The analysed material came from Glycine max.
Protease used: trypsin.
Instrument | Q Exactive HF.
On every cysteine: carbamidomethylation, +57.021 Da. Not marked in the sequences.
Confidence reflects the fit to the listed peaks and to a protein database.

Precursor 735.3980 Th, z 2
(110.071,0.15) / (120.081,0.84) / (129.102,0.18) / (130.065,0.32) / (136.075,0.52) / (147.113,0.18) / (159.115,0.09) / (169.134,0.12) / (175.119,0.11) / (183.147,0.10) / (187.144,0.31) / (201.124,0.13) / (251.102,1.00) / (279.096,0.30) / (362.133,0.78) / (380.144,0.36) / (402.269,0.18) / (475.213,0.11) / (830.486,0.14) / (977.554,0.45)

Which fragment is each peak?
y1 147.113; y4 402.269; y8 830.486; y9 977.554; b2 279.096; b3 380.144; y1-H2O 129.102; b3-H2O 362.133; b4-H2O 475.213; a2 251.102; internal SL 201.124; F immonium 120.081; Y immonium 136.075

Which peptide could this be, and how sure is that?
* DYTIFSLIDGVVK, probability 99%

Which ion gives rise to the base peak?
The ion a2 accounts for m/z 251.102: the first 2 residues (DY), charge 1+, minus CO.